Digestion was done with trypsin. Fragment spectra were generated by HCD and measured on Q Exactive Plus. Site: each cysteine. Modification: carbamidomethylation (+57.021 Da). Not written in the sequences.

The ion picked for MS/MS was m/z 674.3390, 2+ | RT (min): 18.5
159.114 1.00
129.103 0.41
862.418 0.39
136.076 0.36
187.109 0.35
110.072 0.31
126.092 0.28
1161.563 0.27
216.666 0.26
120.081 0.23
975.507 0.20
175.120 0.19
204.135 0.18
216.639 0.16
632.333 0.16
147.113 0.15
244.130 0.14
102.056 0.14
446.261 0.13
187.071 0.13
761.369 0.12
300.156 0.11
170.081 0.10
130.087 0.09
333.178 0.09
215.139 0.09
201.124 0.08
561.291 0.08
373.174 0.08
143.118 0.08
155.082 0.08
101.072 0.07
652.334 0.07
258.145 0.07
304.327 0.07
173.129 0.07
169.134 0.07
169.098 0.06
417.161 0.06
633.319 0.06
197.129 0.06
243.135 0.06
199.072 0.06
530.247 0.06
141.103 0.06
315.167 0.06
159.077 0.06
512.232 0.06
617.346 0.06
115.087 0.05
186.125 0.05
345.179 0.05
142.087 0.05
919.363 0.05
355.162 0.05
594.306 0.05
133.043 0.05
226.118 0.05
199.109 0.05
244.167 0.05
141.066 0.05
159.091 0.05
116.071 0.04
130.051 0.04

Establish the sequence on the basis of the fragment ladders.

Precursor m/z 674.3390 at 2+ works out to 1346.663 Da neutral mass.

y ladder, starting at 19.018 for water plus a proton, read from the C-terminus:
y1 147.113: +128.095 = K
y2 204.135: +57.022 = G
y3 333.178: +129.043 = E
y4 446.261: +113.083 = L/I
y5 561.291: +115.030 = D
y6 632.333: +71.042 = A
y7 761.369: +129.036 = E
y8 862.418: +101.049 = T
y9 975.507: +113.089 = L/I
y11 1161.563: +186.056 = possibly A + D, or E + G (order not shown)
From the last y ion up to MH+: 186.11 = possibly S + V (order not shown)

We read the b series from the N-terminus, starting from a proton (1.007):
b2 187.109: +186.102 = possibly S + V (order not shown)
b3 244.130: +57.021 = G
b4 373.174: +129.044 = E

These singly charged ions give only part of the sequence: <gap 186.102>GELTEADLEGK. L = Leu or Ile.

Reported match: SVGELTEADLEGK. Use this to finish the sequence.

The gap of 186.102 is SV, calculated 186.100.
The whole peptide comes to 1346.657 Da, against 1346.663 measured.

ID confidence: 99%
What each peak is: 147.113 -> y1, 204.135 -> y2, 333.178 -> y3, 446.261 -> y4, 561.291 -> y5, 632.333 -> y6, 761.369 -> y7, 862.418 -> y8, 975.507 -> y9, 1161.563 -> y11, 187.109 -> b2, 244.130 -> b3, 373.174 -> b4, 129.103 -> y1-H2O, 130.087 -> y1-NH3, 186.125 -> y2-H2O, 315.167 -> y3-H2O, 169.098 -> b2-H2O, 226.118 -> b3-H2O, 355.162 -> b4-H2O, 159.114 -> a2, 345.179 -> a4, 159.077 -> int GE-CO, 187.071 -> int GE, 197.129 -> int LT-H2O, 215.139 -> int LT, 243.135 -> int EL, 300.156 -> int GEL, 417.161 -> int TEAD, 102.056 -> imm. E